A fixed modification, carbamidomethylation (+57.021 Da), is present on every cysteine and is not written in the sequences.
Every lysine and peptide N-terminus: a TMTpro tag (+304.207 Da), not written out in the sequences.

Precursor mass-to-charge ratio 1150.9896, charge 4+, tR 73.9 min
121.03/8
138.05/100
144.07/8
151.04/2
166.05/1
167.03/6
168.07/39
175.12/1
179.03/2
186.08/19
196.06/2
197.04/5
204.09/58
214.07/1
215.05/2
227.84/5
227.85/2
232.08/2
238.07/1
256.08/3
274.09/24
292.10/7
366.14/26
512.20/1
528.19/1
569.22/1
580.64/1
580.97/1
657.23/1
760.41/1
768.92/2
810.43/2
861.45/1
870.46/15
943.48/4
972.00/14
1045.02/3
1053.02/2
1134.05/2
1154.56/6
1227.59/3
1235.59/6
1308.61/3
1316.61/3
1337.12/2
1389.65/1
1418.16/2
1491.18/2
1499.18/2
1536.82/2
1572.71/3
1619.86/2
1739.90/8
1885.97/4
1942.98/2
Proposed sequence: GNVTQHVQGHR, glycosylated (about 3064 Da of glycan, composition uncertain)
Reliability: fairly high, 90%
Assigned peaks: 138.05 is HexNAc fragment oxonium | 144.07 is HexNAc fragment oxonium | 168.07 is HexNAc-2H2O oxonium | 175.12 is y_1 | 186.08 is HexNAc-H2O oxonium | 204.09 is HexNAc oxonium | 274.09 is NeuAc-H2O oxonium | 292.10 is NeuAc oxonium | 366.14 is HexHexNAc oxonium | 528.19 is Hex2HexNAc oxonium | 580.64 is Y1^3+ | 580.97 is Y1^3+ 13C | 657.23 is HexHexNAcNeuAc oxonium | 768.92 is Y0^2+ | 861.45 is y_7 | 870.46 is Y1^2+ | 972.00 is Y2^2+ | 1053.02 is Y3^2+ | 1134.05 is Y4^2+ | 1536.82 is Y0 | 1739.90 is Y1 | 1942.98 is Y2

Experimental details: organism=Homo sapiens. The sample: method: TMTpro 18-plex, Orbitrap HCD MS2. Digestion of the proteins employed trypsin. MS2 fragmentation method: HCD.